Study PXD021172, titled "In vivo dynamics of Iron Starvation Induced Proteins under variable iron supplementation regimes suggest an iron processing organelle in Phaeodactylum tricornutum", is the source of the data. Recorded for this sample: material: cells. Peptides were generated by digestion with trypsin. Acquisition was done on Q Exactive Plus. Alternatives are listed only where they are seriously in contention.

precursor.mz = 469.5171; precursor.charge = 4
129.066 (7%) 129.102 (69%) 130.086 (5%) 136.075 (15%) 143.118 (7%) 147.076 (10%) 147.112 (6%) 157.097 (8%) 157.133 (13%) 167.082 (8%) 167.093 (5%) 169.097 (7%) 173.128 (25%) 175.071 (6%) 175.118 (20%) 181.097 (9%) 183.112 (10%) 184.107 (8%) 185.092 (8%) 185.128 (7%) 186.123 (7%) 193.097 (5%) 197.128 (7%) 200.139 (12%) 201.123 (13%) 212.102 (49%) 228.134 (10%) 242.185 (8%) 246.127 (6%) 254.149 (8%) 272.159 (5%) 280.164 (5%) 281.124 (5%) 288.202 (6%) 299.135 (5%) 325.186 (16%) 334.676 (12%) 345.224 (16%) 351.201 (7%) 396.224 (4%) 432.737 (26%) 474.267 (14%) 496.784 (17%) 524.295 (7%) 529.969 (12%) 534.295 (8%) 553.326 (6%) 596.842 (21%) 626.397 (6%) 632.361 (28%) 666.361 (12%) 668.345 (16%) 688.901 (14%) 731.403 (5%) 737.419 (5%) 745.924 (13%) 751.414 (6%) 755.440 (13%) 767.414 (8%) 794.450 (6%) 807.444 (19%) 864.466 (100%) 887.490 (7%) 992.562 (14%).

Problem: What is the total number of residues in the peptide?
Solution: The peptide has 17 residues.

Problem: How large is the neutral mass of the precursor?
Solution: The m/z less the proton mass (1.00728), all multiplied by 4, is 1874.039 Da.

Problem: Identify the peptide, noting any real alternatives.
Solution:
#1 ISSPNLASLKPVH[+57.0215]EGIR (0.90)

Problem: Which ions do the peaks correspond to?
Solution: SS-CO internal at 147.076, SP-CO internal at 157.097, LA-CO internal at 157.133, SP-H2O internal at 167.082, a2+ at 173.128, SS internal at 175.071, y1+ at 175.118, b2-H2O+ at 183.112, PN-CO internal at 184.107, SP internal at 185.092, LA internal at 185.128, PV internal at 197.128, NL-CO internal at 200.139, b2+ at 201.123, PN internal at 212.102, NL internal at 228.134, LK internal at 242.185, LAS-H2O internal at 254.149, LAS internal at 272.159, SPN-H2O internal at 281.124, y2+ at 288.202, SPN internal at 299.135, PNL internal at 325.186, y5++ at 334.676, y3+ at 345.224, PNLA internal at 396.224, y7++ at 432.737, y4+ at 474.267, y8++ at 496.784, y14+++ at 529.969, y9++ at 553.326, y10++ at 596.842, y11++ at 632.361, y5+ at 668.345, y12++ at 688.901, y13++ at 745.924, y6+ at 767.414, y14++ at 794.450, y7+ at 864.466, y8+ at 992.562

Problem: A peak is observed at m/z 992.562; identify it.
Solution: The peak at m/z 992.562 is y8+: the last 8 residues (KPVHEGIR), charge 1+.

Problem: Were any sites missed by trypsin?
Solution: No.

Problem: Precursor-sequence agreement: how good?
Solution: theoretical_mz=469.5166; error=+1.0 ppm.